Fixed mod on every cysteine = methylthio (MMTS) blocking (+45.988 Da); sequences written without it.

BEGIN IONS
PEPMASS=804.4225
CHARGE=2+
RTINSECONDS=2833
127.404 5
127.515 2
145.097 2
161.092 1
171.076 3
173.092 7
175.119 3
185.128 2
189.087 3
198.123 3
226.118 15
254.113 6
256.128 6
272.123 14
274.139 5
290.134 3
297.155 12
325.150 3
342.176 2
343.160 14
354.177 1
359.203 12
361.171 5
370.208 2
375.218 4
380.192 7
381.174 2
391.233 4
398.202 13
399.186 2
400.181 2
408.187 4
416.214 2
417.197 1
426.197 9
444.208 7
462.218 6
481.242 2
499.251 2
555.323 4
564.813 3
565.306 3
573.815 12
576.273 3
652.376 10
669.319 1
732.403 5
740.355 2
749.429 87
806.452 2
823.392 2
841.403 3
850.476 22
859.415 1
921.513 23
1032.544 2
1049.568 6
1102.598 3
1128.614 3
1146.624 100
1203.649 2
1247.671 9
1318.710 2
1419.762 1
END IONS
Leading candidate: STTATPQATPPPVPSR
Confidence: 0.99
Could also be: none close
Molecular formula: C69H114N20O24
Calculated mass: 1606.8315 Da
Explained intensity: 86%
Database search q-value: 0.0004
Order taken from the database: S1-T2, P12-V13, P14-S15
Assigned peaks: y_11 (1146.624), y_7 (749.429), y_9 (921.513), y_8 (850.476), PQ internal (226.118), b_3-H2O (272.123), b_4-H2O (343.160), ATPQ internal (398.202), y_11++ (573.815), y_3 (359.203), PQA internal (297.155), y_6 (652.376), y_12 (1247.671), TA internal (173.092), b_5-H2O (444.208), TTA-H2O internal (256.128), y_10 (1049.568), b_5 (462.218), y_7-NH3 (732.403), TTA internal (274.139), b_4 (361.171), PPPV internal (391.233), y_5 (555.323), y_11-H2O (1128.614), y_1 (175.119), b_2 (189.087), b_9-H2O (841.403), b_3 (290.134), PQ-CO internal (198.123), y_11-NH3++ (565.306), y_11-H2O++ (564.813), b_2-H2O (171.076), y_13 (1318.710), y_10-NH3 (1032.544), b_8-H2O (740.355), TA-CO internal (145.097), y_3-NH3 (342.176), y_14 (1419.762), a_2 (161.092), b_7-H2O (669.319), b_9 (859.415)

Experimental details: The sample is from Marchantia polymorpha. Digestion was done with trypsin. Spectra were recorded on Orbitrap Exploris 480 using HCD fragmentation.